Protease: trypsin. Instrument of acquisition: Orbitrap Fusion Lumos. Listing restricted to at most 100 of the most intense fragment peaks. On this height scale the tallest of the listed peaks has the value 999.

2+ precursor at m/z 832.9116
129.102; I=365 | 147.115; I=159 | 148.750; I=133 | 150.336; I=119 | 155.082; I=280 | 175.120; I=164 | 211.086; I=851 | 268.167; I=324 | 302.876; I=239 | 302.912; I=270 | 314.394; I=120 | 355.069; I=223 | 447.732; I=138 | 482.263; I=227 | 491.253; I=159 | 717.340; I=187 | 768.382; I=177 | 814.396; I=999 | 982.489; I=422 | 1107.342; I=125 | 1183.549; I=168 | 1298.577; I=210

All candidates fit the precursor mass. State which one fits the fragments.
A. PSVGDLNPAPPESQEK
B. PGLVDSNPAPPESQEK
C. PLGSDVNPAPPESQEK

Chosen: B (PGLVDSNPAPPESQEK).

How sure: 0.99
Annotated peaks:
129.10 y1-H2O
147.12 y1
155.08 b2
268.17 b3
482.26 b5
491.25 y4
717.34 y6
814.40 y7
982.49 y9
1183.55 y11
1298.58 y12